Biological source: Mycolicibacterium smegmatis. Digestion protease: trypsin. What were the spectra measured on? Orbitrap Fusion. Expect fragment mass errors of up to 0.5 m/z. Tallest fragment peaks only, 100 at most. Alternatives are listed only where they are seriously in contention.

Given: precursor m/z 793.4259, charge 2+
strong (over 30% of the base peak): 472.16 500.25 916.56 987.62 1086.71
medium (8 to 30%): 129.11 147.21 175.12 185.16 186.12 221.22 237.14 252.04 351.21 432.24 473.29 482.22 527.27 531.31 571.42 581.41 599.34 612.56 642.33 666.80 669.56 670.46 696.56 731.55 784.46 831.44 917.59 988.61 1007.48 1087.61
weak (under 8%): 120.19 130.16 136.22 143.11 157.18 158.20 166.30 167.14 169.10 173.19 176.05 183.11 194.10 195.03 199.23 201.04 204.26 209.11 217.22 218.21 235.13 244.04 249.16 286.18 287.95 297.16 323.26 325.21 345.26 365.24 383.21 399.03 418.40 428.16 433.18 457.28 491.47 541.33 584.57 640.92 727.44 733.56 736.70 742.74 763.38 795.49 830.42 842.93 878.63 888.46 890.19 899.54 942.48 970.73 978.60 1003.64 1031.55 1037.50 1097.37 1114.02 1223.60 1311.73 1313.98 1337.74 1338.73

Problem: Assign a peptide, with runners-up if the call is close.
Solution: TFGGHVAGQSLVSAVR (confident)

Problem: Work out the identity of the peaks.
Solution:
175.12: y1
432.24: y4
531.31: y5
731.55: y7
916.56: y9
987.62: y10
1086.71: y11
612.56: y12^2+
640.92: y13^2+
1337.74: y14
669.56: y14^2+
249.16: b2
500.25: b5
599.34: b6
727.44: b8
942.48: b10
157.18: y1-H2O
899.54: y9-NH3
482.22: b5-H2O
581.41: b6-H2O
1037.50: b11-H2O
221.22: a2
571.42: a6
642.33: a7
472.16: b10^2+ or a5
784.46: precursor-H2O^2+
120.19: immonium F
917.59: y9 isotope
988.61: y10 isotope
1087.61: y11 isotope
1338.73: y14 isotope

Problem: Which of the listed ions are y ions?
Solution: y1, y4, y5, y7, y9, y10, y11, y12, y13 and y14.

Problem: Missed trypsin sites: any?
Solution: No missed cleavages.

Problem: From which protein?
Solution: Acyl-CoA thioesterase 2 (tesB, A0QWG9), residues 32 to 47.